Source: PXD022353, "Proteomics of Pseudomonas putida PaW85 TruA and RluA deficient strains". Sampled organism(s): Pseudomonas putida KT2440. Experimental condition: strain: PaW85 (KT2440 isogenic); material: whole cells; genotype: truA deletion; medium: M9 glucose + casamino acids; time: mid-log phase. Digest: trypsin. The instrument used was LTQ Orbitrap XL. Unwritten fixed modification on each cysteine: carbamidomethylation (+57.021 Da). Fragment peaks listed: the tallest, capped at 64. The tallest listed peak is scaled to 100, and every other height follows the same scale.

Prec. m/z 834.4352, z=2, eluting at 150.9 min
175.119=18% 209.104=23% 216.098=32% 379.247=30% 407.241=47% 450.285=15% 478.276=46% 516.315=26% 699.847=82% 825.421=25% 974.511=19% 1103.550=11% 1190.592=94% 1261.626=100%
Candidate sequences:
  VGLHASETLEDIVER (confidence 0.99)
Chemical formula: C71H118N20O26 | Matched intensity: 94% | Backbone bonds with an ion: 7 of 14 | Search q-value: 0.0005 | Source protein: Uncharacterized protein (PP_5737, A0A140FWU0) | Species: Pseudomonas putida | Neutral mass: 1666.856 Da | Order taken from the database: V1-L3, T8-D11, I12-E14
Peaks accounted for:
175.119=18%(y1+) 209.104=23%(internal HA) 216.098=32%(?) 379.247=30%(a4+) 407.241=47%(b4+) 450.285=15%(a5+) 478.276=46%(b5+) 516.315=26%(y4+) 699.847=82%(y12++) 825.421=25%(parent-H2O++) 974.511=19%(y8+) 1103.550=11%(y9+) 1190.592=94%(y10+) 1261.626=100%(y11+)